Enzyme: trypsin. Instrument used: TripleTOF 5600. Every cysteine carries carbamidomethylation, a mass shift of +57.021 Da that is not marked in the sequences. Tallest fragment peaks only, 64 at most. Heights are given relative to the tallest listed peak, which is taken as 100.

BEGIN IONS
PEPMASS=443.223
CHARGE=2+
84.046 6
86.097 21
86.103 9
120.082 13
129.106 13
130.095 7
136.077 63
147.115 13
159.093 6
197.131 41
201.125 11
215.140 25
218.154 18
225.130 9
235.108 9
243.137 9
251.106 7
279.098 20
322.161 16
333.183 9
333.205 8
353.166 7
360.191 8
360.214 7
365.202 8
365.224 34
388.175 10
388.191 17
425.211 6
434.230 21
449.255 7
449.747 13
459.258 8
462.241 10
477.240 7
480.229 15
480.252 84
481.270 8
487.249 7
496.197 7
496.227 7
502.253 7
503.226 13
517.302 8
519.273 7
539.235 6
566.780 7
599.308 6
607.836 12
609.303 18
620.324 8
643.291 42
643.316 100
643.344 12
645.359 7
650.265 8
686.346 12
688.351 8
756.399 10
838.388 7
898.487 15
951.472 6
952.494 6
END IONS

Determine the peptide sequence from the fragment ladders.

Neutral precursor mass: 884.431 Da, from m/z 443.223 at charge 2+.

y series, read from the C-terminus, beginning at water plus a proton (19.018):
y1 147.115: +128.097 = K
y2 218.154: +71.039 = A
y3 365.224: +147.070 = F
y4 480.252: +115.028 = D
y5 643.316: +163.064 = Y
y6 756.399: +113.083 = L/I
Final y -> MH+: 129.04 = E

For the matched peptide, ELYDFAK, the calculated mass is 884.428 Da. Telling L from I takes more than these masses.

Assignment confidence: 99%
Explained peaks: 147.115 y1 +K, 218.154 y2 +A, 365.224 y3 +F, 480.252 y4 +D, 643.316 y5 +Y, 322.161 y5++, 756.399 y6 +L, 243.137 b2 +EL, 201.125 y2-NH3, 462.241 y4-H2O, 225.130 b2-H2O, 388.191 b3-H2O, 503.226 b4-H2O, 215.140 a2, 434.230 precursor-H2O++, 84.046 imm(E-H2O), 86.097 imm(L/I), 120.082 imm(F), 136.077 imm(Y)